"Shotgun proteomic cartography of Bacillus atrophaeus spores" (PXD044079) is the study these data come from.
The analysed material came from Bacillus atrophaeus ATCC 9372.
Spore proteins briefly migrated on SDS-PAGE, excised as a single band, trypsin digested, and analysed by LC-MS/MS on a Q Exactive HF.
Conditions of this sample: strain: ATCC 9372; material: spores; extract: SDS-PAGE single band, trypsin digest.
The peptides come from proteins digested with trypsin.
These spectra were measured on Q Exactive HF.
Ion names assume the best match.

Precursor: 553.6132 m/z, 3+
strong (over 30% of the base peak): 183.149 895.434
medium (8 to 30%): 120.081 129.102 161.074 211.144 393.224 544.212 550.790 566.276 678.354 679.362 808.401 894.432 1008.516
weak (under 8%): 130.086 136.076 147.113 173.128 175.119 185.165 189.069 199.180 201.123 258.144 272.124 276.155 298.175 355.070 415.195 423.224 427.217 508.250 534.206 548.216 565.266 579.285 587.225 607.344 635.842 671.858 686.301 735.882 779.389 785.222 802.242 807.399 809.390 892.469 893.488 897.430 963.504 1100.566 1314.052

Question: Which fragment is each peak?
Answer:
147.11  y_1
276.16  y_2
423.22  y_3
607.34  y_5
779.39  y_7
892.47  y_8
963.50  y_9
1100.57  y_10
550.79  y_10 2+
635.84  y_12 2+
735.88  y_14 2+
189.07  b_2
129.10  y_1-H2O
130.09  y_1-NH3
258.14  y_2-H2O
161.07  a_2
272.12  int. EAA
120.08  imm F

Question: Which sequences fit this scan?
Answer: GMEAAVHAIGDLAFEK, probability 99%